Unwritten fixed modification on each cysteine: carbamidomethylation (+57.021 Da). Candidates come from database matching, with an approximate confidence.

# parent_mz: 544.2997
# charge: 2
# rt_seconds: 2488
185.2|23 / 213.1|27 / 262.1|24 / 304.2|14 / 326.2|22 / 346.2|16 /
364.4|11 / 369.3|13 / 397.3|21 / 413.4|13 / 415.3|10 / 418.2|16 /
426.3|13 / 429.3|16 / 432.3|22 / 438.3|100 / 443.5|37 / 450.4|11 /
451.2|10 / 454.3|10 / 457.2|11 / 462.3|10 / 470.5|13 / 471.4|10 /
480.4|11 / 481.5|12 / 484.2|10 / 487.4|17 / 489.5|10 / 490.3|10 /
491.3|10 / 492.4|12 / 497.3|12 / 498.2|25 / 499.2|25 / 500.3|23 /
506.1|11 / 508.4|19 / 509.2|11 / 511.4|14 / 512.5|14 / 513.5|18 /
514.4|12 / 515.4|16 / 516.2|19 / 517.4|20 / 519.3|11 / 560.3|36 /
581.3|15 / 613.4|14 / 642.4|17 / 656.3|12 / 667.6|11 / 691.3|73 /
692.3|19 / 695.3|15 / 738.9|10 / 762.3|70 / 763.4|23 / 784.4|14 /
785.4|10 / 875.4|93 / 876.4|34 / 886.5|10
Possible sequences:
1. LVLAMQQER (very strong)
Mods: none
Monoisotopic mass: 1086.5856 Da
Error: -0.7 ppm
Share of listed intensity explained: 48%
Bonds covered: 6 of 8
Protein's organism: Trypanosoma cruzi
Observed mass: 1086.585 Da
Peaks accounted for: 185.2 = a2 | 213.1 = b2 | 304.2 = y2 | 326.2 = b3 | 346.2 = y5^2+ | 397.3 = b4 | 432.3 = y3 | 438.3 = y7^2+ | 560.3 = y4 | 656.3 = b6 | 691.3 = y5 | 692.3 = y5 isotope | 762.3 = y6 | 763.4 = y6 isotope | 784.4 = b7 | 875.4 = y7 | 876.4 = y7 isotope

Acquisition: Sample source (organism): Trypanosoma cruzi Dm28c. Conditions of this sample: strain: Dm28c; treatment: pull-down bait TcSub2. The proteins underwent trypsin digestion. The measurements were made on LTQ Orbitrap XL ETD. Fragment tolerance: 0.5 m/z.